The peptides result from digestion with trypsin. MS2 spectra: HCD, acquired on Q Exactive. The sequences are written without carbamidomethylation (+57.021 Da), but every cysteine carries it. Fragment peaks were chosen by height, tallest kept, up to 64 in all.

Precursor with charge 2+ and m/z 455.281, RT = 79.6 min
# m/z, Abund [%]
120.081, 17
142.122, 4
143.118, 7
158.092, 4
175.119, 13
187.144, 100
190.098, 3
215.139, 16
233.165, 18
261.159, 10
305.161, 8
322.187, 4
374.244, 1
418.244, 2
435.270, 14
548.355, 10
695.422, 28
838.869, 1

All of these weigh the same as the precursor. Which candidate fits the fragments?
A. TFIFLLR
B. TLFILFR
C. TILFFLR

TLFILFR (B).

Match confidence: almost certain, 99%
Annotated peaks: a2 at 187.144, y5 at 695.422, internal-LF-CO at 233.165, imm. F at 120.081, b2 at 215.139, y3 at 435.270, y1 at 175.119, y4 at 548.355, internal-LF at 261.159, y2-NH3 at 305.161, y1-NH3 at 158.092, y2 at 322.187, y3-NH3 at 418.244, internal-LFI at 374.244